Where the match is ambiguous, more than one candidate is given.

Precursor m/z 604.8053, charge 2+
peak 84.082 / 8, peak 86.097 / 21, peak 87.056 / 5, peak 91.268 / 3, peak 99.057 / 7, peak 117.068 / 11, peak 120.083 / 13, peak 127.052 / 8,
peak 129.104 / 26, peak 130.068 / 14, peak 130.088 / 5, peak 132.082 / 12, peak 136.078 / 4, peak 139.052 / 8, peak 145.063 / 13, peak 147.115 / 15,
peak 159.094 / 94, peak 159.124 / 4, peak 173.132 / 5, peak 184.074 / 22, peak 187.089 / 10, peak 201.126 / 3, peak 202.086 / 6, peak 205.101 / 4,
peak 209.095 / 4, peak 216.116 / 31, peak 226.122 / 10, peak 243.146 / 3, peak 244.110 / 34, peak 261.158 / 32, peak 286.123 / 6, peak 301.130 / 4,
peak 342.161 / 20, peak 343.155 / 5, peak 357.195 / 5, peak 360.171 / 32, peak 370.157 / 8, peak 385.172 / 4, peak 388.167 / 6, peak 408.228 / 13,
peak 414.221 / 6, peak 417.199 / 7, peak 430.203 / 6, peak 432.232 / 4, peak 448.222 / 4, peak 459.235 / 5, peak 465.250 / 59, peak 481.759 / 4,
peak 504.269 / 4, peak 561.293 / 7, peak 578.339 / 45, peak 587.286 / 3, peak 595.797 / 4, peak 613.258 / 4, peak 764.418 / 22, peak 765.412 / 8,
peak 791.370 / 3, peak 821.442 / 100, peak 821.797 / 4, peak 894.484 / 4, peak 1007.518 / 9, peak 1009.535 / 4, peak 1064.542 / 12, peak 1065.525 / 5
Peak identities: 821.442 y7, 159.094 imm W, 465.250 y4, 578.339 y5, 244.110 int(GW), 360.171 a4, 261.158 y2, 216.116 int(GW-CO), 129.104 y1-H2O, 764.418 y6, 184.074 b3-H2O, 86.097 imm L/I, 147.115 y1, 145.063 b2, 120.083 imm F, 408.228 y3, 1064.542 y9, 117.068 a2, 1007.518 y8, 370.157 b4-H2O, 127.052 b2-H2O, 84.082 imm K-NH3, 202.086 b3, 388.167 b4, 414.221 int(GWLG), 357.195 int(GWL), 130.088 y1-NH3, 87.056 imm N, 613.258 b6-H2O, 504.269 y8++, 448.222 y4-NH3, 432.232 int(LGFN), 205.101 int(GF), 595.797 parent-H2O++, 243.146 y2-H2O
Assignment: GSGWGWLGFNK - high, 99%
Modifications: none
Explained intensity: 79%
Backbone bonds with an ion: 9 of 10
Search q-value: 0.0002
Source protein: Superoxide dismutase [Mn], mitochondrial (SOD2, P04179)
Protein's organism: Homo sapiens
Specificity: one end was not made by the enzyme

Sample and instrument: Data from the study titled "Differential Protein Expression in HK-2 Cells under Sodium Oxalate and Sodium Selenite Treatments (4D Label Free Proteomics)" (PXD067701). The sample was prepared from Homo sapiens. Experimental condition: strain: HK-2; material: cells; treatment: sodium oxalate. Digestion: trypsin. Instrument: Q Exactive, HCD.